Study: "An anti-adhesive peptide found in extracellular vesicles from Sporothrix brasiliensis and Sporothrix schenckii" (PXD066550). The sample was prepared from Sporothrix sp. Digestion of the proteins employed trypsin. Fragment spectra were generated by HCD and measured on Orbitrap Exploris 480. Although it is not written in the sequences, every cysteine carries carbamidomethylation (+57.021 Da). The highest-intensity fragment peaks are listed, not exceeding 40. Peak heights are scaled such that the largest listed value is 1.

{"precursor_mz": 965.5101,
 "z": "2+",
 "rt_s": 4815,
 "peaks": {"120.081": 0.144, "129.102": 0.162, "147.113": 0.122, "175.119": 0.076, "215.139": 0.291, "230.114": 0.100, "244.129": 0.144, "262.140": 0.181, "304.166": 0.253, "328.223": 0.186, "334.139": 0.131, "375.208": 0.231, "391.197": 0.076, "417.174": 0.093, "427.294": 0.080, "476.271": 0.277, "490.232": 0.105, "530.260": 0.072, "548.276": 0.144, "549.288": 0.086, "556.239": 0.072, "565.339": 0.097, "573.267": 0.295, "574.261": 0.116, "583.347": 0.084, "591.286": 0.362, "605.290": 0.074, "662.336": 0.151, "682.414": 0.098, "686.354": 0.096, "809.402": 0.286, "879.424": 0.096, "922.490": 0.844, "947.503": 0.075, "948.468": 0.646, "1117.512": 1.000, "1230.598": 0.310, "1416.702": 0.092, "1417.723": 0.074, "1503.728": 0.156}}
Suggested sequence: TLIVSSVLPGAATDVEDSR (probable)
Molecular formula: C82H140N22O31; Calculated mass: 1929.0055 Da; Bond coverage: 8 of 18; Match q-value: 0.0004; From protein: SWI/SNF chromatin-remodeling complex subunit (SNF5, A0ABP0DI38); Location: 464-482; Measured neutral mass: 1929.006 Da; Order taken from the database: T1-L2, S6-V7, P9-D14, V15-S18
Fragment ions: 175.119 y1; 605.290 y5; 1117.512 y11; 1230.598 y12; 1416.702 y14; 1503.728 y15; 215.139 b2; 328.223 b3; 427.294 b4; 583.347 b6-H2O; 682.414 b7-H2O; 244.129 internal AAT